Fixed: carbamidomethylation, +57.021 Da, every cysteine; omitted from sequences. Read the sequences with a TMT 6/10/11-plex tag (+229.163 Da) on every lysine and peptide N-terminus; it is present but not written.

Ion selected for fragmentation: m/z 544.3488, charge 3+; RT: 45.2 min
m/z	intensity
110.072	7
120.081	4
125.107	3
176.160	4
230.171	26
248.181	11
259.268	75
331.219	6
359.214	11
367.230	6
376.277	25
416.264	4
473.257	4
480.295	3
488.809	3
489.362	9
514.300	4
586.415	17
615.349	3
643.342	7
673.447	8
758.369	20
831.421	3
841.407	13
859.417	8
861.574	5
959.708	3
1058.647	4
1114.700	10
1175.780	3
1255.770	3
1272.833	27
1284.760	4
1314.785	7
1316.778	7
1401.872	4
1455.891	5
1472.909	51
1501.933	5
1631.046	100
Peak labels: 376.277 y1 +K; 959.708 y4 +LIK; 1175.780 y6 +SE; 1272.833 y7 +P; 359.214 b1 +E; 1255.770 b7; 331.219 a1; 1631.046 precursor; 230.171 cleaved tag
Putative peptide: EPSELIKK
Estimated probability: 0.50
Lower-ranked matches: EPSEIIKK, probability 0.50
Leucine and isoleucine cannot be told apart here.
Probably mixed in: HFEDTVSPIK, charge 3, m/z 544.31; its peaks: 489.362 y2; 514.300 b2; 586.415 y3; 643.342 b3; 673.447 y4; 758.369 b4; 859.417 b5

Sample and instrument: The sample was obtained from Bacillus subtilis PY79. Experimental condition: strain: PY79; material: mature spores; extract: high pH reversed-phase peptide fraction; fraction: 4. The peptides come from proteins digested with trypsin. Instrument: Orbitrap Fusion.